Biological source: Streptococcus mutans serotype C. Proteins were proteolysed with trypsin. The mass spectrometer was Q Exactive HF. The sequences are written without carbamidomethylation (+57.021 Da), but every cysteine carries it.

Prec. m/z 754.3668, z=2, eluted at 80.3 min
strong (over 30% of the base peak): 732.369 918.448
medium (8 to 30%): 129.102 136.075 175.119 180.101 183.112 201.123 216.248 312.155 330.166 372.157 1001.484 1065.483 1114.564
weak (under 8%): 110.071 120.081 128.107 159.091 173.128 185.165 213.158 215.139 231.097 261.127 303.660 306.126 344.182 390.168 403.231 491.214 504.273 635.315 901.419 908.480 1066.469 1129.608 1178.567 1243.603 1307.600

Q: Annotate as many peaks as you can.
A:
* 175.119 = y1
* 403.231 = y3
* 504.273 = y4
* 635.315 = y5
* 732.369 = y6
* 918.448 = y7
* 1065.483 = y8
* 1178.567 = y9
* 1307.600 = y10
* 201.123 = b2
* 330.166 = b3
* 901.419 = y7-NH3
* 1001.484 = y8-CH4SO
* 1114.564 = y9-CH4SO
* 1243.603 = y10-CH4SO
* 183.112 = b2-H2O
* 312.155 = b3-H2O
* 173.128 = a2
* 231.097 = internal-TE
* 261.127 = internal-LM[Oxidation]
* 344.182 = internal-TEL
* 372.157 = internal-ELM[Oxidation]-H2O
* 390.168 = internal-ELM[Oxidation]
* 491.214 = internal-TELM[Oxidation]
* 159.091 = Imm-W

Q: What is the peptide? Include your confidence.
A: VTELM[Oxidation]WPMTVER
Confidence in the match: 99%
Could also be: none in contention

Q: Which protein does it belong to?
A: Phenylalanine--tRNA ligase beta subunit (pheT, A0AAX1K3I1), residues 536 to 547.

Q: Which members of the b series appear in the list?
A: b2 and b3.

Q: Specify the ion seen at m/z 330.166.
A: m/z 330.166, ion b3, the first 3 residues (VTE), charge 1+.